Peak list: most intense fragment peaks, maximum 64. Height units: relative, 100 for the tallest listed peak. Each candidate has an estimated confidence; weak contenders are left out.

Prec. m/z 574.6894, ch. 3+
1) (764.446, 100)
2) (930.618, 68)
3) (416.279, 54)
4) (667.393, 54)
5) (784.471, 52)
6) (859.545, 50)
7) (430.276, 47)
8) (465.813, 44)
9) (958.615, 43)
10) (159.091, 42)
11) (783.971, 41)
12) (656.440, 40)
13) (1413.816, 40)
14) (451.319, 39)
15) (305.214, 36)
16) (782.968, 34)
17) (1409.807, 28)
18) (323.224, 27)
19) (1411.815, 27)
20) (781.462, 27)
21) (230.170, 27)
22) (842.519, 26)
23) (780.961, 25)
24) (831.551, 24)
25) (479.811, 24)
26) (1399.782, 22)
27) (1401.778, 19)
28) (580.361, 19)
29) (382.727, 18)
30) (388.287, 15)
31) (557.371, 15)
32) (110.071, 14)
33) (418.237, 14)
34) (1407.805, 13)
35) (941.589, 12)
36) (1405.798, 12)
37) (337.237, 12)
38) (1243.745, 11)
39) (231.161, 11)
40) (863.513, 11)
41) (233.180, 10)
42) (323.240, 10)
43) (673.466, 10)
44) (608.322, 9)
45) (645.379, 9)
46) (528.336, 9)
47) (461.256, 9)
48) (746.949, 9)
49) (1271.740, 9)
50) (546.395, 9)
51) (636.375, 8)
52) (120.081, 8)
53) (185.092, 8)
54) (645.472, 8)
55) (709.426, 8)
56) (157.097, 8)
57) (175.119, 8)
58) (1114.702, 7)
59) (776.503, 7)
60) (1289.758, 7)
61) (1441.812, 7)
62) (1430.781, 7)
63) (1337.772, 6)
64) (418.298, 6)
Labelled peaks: 451.319 (y(1)); 580.361 (y(2)); 667.393 (y(3)); 764.446 (y(4)); 382.727 (y(4)++); 863.513 (y(5)); 231.161 (b(1)++); 673.466 (b(3)); 337.237 (b(3)++); 859.545 (b(4)); 430.276 (b(4)++); 958.615 (b(5)); 479.811 (b(5)++); 528.336 (b(6)++); 1271.740 (b(8)); 636.375 (b(8)++); 1243.745 (y(8)-H2O); 557.371 (b(2)-NH3); 656.440 (b(3)-NH3); 842.519 (b(4)-NH3); 941.589 (b(5)-NH3); 645.472 (a(3)); 831.551 (a(4)); 930.618 (a(5)); 157.097 (int. PS-CO); 185.092 (int. PS); 159.091 (W immonium); 305.214 (intact tag)
Matches:
1. [TMTpro]-RLVWVPSEK[TMTpro] (99%)
Modified residues: a TMTpro tag on the N-terminus and a TMTpro tag on K9
Intensity explained: 53%
Backbone bonds with an ion: 7 of 8
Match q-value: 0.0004
Protein match: Myosin-11 (MYH11, P35749)
Protein's organism: Homo sapiens
Order taken from the database: L2-V3

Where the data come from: Sample origin: Homo sapiens. The sample was digested using trypsin. Tandem mass spectra were obtained on Orbitrap Exploris 480 by means of HCD fragmentation.